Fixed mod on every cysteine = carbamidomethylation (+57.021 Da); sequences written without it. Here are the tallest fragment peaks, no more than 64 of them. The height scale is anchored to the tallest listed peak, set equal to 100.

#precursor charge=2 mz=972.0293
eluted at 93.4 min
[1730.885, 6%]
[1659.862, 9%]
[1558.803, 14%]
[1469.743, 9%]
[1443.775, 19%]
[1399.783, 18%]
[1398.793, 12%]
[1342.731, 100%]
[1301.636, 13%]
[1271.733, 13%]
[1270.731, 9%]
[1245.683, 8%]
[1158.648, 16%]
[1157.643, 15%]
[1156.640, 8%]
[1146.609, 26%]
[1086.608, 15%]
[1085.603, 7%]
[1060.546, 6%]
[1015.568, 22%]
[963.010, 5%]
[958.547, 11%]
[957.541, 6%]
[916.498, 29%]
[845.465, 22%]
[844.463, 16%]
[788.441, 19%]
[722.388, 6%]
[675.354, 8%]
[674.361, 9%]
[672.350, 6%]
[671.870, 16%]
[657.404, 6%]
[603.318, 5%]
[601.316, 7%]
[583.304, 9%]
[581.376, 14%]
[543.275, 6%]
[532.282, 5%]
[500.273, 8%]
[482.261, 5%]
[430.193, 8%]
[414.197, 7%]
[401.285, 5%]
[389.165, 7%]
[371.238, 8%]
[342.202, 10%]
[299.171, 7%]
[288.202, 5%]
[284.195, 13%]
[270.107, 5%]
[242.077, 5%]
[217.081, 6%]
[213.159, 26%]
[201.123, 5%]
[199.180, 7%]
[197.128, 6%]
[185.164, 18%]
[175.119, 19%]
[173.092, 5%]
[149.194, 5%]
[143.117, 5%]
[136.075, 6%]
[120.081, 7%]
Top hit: VLATDTPVMVQMQQLLR - 99%
Molecular formula: C84H147N23O25S2 | Theoretical neutral mass: 1942.0380 Da | Intensity explained: 56% | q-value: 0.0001 | Source protein: Aminotransferase class I/classII large domain-containing protein (AXG93_1508s1070, A0A176WCJ0) | Protein positions: 64-80 | Precursor neutral mass: 1942.044 Da
Marked peaks: {"y11": 1342.731, "y7": 916.498, "y9": 1146.609, "b2": 213.159, "y8": 1015.568, "y1": 175.119, "y12": 1443.775, "y6": 788.441, "a2": 185.164, "y11^2": 671.870, "y13": 1558.803, "b3": 284.195, "b6-H2O": 583.304, "y14": 1659.862, "y10": 1245.683, "b5": 500.273, "b6": 601.316, "int ATDT": 389.165, "y15": 1730.885, "int TD": 217.081, "y5": 657.404, "y12^2": 722.388, "int PV": 197.128, "precursor-H2O^2": 963.010, "b5-H2O": 482.261, "y3": 401.285, "y2": 288.202, "int AT": 173.092}

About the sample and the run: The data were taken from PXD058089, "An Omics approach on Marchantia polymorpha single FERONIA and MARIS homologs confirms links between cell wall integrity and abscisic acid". The sample under study is from Marchantia polymorpha. Conditions of this sample: run type: fraction series; material: thallus with rhizoids; pooled conditions: Tak-1, Tak-2, Mpfer-1, Mpmri-1; extract: strong cation exchange fractionation; fraction: SCX fraction 7. Proteolysis: trypsin. Fragmentation was carried out by HCD, with Q Exactive Plus as the instrument.